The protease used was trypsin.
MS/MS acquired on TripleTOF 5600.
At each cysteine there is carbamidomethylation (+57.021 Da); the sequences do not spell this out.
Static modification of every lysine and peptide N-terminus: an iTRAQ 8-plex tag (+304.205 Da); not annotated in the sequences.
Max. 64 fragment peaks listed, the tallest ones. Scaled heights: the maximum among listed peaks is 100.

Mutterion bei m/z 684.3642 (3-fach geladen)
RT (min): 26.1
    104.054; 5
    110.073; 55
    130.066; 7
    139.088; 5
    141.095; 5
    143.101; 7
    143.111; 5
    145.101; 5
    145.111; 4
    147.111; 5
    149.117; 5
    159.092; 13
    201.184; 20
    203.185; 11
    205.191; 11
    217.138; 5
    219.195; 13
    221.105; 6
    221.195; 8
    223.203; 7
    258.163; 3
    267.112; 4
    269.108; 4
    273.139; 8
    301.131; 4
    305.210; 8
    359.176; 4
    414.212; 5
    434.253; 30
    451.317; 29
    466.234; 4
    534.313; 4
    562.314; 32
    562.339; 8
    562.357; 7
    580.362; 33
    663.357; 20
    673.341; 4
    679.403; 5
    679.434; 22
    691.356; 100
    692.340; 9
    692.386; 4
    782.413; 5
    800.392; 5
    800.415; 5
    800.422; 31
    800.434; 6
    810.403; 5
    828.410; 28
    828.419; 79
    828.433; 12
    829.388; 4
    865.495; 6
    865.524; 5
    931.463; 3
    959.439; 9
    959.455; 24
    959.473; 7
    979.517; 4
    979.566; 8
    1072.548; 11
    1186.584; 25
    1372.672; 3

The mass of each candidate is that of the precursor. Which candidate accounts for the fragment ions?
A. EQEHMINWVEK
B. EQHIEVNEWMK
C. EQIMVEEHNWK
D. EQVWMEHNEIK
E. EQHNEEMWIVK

(A)

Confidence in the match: 99%
Peaks accounted for: 104.05 [M immonium], 110.07 [H immonium], 159.09 [W immonium], 269.11 [HM internal], 301.13 [NW internal], 359.18 [MIN internal], 414.21 [INW internal], 434.25 [b1], 451.32 [y1], 534.31 [a2], 562.31 [b2], 562.36 [y2-H2O], 580.36 [y2], 663.36 [a3], 673.34 [b3-H2O], 679.43 [y3], 691.36 [b3], 800.42 [y10-H2O++], 800.42 [a4], 810.40 [b4-H2O], 828.42 [b4], 865.50 [y4], 931.46 [a5], 959.46 [b5], 979.57 [y5], 1072.55 [b6], 1186.58 [b7], 1372.67 [b8]